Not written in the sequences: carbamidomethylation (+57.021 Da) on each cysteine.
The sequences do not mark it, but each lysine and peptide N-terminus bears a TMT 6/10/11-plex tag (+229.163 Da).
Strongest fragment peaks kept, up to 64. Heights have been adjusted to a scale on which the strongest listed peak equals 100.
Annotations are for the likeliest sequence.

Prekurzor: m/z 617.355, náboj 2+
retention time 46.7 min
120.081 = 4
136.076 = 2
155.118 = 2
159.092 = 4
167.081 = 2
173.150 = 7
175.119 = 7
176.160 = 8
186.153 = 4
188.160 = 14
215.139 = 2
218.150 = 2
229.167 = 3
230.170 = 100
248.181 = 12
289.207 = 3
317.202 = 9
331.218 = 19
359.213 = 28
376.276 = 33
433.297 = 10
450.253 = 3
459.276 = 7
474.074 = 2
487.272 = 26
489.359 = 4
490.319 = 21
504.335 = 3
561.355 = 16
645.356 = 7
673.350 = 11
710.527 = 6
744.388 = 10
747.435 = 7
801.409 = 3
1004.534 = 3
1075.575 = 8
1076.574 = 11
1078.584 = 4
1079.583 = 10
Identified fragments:
  376.28 y(1) +K
  433.30 y(2) +G
  490.32 y(3) +G
  561.36 y(4) +A
  747.44 y(5) +W
  359.21 b(1) +E
  487.27 b(2) +Q
  673.35 b(3) +W
  744.39 b(4) +A
  801.41 b(5) +G
  331.22 a(1)
  459.28 a(2)
  645.36 a(3)
  159.09 Imm-W
  230.17 tag ion
Candidate peptides:
1. EQWAGGK, probability 99%
Modifications: only the fixed ones; Molecular formula: C50[13C]8H90N12[15N]2O15; Monoisotopic mass: 1232.6919 Da; Share of listed intensity explained: 69%; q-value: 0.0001; Source protein: Steroid receptor RNA activator 1 (Sra1, Q80VJ2); Residues the ladder does not order: none

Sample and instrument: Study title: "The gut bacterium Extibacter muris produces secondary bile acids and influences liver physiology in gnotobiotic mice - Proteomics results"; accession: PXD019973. Derived from Mus musculus. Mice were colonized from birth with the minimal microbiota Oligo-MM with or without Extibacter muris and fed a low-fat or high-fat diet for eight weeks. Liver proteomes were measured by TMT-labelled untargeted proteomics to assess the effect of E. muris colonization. Proteolysis: trypsin. Note that the instrument was Q Exactive HF.